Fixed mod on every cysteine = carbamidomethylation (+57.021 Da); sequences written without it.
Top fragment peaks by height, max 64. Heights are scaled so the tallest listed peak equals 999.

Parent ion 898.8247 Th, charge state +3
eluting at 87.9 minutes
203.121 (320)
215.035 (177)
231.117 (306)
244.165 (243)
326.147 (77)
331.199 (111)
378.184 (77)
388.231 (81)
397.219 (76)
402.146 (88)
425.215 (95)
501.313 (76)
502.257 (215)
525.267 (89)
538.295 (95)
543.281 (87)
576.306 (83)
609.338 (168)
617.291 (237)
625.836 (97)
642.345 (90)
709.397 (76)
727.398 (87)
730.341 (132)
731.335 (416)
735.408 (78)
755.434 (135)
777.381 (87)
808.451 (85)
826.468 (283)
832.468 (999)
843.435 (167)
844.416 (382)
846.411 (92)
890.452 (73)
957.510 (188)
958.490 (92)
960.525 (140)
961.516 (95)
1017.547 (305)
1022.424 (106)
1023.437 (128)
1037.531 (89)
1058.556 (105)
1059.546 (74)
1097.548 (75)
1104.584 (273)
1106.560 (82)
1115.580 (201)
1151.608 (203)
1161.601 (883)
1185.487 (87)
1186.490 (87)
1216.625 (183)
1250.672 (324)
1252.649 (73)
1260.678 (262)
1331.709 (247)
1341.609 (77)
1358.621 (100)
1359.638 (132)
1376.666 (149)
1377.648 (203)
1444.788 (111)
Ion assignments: y4 = 388.231, y5 +L = 501.313, y7 +YA = 735.408, y8 +P = 832.468, y9 +Q = 960.525, y10 +G = 1017.547, y11 +S = 1104.584, y12 +G = 1161.601, y13 +V = 1260.678, y14 +A = 1331.709, y15 +I = 1444.788, b6 = 543.281, b7 +V = 642.345, b8 +L = 755.434, b9 +A = 826.468, b13 = 1151.608, b14 +V = 1250.672, y21-18^2+ = 961.516, b6-18 = 525.267, b9-18 = 808.451, int PNGG = 326.147, int PNGGV = 425.215, int PNGGVI = 538.295
Peptide matches:
1) VTGLGDVLAPNGGVIAVGSGQPYALAAAR | 0.99
Modifications: none
Error: +0.8 ppm
Share of listed intensity explained: 46%
Bonds covered: 16 of 28
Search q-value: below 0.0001
Order not fixed by the main ion series: V1-D6, P10-G13, Y23-A24, A26-R29

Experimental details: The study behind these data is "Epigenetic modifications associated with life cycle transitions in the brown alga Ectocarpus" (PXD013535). Species sampled: Ectocarpus siliculosus. The proteins had been digested by trypsin. Tandem mass spectra were obtained on Q Exactive HF-X by means of HCD fragmentation.